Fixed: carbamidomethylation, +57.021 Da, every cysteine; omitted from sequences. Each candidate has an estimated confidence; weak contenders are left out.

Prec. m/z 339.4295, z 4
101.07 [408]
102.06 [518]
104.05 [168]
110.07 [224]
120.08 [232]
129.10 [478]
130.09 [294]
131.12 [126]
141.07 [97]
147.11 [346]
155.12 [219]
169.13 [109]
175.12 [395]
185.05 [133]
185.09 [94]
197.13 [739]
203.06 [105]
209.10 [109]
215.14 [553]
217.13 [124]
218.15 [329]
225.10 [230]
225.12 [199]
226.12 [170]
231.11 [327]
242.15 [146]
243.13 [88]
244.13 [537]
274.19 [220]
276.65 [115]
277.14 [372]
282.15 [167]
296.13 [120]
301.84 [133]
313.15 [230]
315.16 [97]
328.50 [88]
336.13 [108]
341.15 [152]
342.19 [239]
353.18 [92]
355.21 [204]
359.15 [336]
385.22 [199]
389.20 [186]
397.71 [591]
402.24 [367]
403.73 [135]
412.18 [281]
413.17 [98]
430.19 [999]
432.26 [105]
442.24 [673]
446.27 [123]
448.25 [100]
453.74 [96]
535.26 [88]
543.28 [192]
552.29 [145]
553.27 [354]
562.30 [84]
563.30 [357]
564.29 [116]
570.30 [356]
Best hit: KDDALELQSHAK - 99%
Mods: none
Precursor error: +0.0 ppm
Share of listed intensity explained: 62%
Bonds covered: 10 of 11
Neutral mass: 1353.689 Da
Residues whose order the peaks leave open: K1-D2
Peak identities:
Imm-Q	101.07
Imm-E	102.06
Imm-H	110.07
y1-H2O+	129.10
y1-NH3+	130.09
y1+	147.11
internal HA	209.10
internal LE-CO	215.14
y2+	218.15
internal SH	225.10
internal LE-H2O	225.12
b2-H2O+	226.12
internal LQ	242.15
internal LE	243.13
b2+	244.13
y5-H2O++	276.65
y5-NH3++	277.14
internal SHA	296.13
b3-H2O+	341.15
y6++	342.19
y3+	355.21
b3+	359.15
y7-H2O++	397.71
b4-H2O+	412.18
b4-NH3+	413.17
b4+	430.19
y4+	442.24
b5+	543.28
y5-H2O+	552.29
y5-NH3+	553.27
y5+	570.30

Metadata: The specimen is from Homo sapiens. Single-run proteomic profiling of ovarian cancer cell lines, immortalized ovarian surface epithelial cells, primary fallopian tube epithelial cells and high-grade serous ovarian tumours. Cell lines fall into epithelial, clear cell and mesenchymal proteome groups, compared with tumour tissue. Sample details: material: primary fallopian tube epithelial cells. Protease used: trypsin. The peptide ions were fragmented by HCD.